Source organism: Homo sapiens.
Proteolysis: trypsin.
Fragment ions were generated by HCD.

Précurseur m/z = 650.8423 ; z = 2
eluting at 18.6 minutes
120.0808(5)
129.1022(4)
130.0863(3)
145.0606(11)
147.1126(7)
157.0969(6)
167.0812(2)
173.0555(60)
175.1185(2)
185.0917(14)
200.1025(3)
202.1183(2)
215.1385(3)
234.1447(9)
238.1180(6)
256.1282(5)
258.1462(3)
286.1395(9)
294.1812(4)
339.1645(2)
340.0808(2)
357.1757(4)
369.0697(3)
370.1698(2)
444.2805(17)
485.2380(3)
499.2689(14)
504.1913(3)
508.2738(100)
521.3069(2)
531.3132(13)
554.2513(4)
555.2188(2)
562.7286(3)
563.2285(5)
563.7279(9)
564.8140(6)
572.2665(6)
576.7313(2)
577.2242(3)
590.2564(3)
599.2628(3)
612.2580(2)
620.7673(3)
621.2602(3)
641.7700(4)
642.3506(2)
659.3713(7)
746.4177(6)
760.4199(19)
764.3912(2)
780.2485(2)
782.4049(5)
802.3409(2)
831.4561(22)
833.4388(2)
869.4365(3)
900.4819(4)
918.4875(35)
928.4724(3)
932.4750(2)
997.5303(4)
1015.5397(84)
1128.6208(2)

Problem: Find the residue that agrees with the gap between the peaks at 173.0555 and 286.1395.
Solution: The two peaks differ by 113.0840; this matches leucine or isoleucine (L/I), residue mass 113.0841.

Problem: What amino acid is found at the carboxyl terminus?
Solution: K = lysine.

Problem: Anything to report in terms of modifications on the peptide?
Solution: Yes, the peptide has carbamylation on the N-terminus.

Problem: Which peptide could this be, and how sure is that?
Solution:
1. [+43.0058]-EIPSATQSPISK, probability 0.99

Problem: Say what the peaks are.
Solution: 508.2738 y10++; 1015.5397 y10; 173.0555 b1; 918.4875 y9; 831.4561 y8; 760.4199 y7; 444.2805 y4; 185.0917 internal PS; 499.2689 y10-H2O++; 531.3132 y5; 145.0606 a1; 234.1447 y2; 286.1395 b2; 659.3713 y6; 147.1126 y1; 564.8140 y11++; 572.2665 internal PSATQS; 238.1180 internal PSA-H2O; 157.0969 internal PS-CO; 256.1282 internal PSA; 997.5303 y10-H2O; 129.1022 y1-H2O; 357.1757 internal PSAT; 900.4819 y9-H2O; 258.1462 a2; 485.2380 internal PSATQ; 130.0863 y1-NH3; 167.0812 internal PS-H2O; 642.3506 y6-NH3; 1128.6208 y11

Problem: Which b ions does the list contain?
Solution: b1 and b2.

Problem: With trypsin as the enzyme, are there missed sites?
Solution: The peptide contains none.